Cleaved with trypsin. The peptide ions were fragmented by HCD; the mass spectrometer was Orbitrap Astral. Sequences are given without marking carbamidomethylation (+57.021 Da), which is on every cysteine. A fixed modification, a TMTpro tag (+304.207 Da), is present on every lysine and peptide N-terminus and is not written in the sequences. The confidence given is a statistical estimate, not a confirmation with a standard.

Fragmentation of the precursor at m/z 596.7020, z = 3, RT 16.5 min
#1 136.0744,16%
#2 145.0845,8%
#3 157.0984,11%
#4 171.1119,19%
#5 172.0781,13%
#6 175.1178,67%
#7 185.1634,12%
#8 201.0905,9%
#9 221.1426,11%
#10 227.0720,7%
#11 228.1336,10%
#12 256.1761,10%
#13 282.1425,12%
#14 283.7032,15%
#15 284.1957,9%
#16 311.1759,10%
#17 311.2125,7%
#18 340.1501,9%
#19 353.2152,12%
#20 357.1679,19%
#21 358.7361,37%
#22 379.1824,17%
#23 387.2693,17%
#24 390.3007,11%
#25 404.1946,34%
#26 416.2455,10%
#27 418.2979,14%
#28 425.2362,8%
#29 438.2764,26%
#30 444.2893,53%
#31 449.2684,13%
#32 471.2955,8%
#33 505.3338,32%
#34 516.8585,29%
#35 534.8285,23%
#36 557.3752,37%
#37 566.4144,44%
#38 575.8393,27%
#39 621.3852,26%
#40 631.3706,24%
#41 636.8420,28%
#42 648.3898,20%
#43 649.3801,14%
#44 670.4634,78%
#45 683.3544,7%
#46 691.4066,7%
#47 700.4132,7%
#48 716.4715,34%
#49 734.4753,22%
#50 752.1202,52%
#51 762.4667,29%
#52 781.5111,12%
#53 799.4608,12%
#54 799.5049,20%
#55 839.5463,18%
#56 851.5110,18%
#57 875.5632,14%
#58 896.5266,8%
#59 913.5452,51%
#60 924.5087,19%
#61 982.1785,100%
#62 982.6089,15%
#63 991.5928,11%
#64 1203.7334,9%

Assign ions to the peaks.
y6+: 670.4634
y1+: 175.1178
y4+: 444.2893
y8+: 913.5452
y5+: 557.3752
b2+: 505.3338
b5+: 762.4667
a4+: 621.3852
b4-H2O+: 631.3706
a5+: 734.4753
y7+: 799.5049
y3+: 387.2693
b6+: 875.5632
b1+: 418.2979
b4+: 649.3801
a1+: 390.3007
y2-H2O+: 256.1761
internal LIG: 284.1957
y8-NH3+: 896.5266

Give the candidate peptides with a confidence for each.
ISGSILNELIGLVR
Conf.: 0.99
Competing matches: none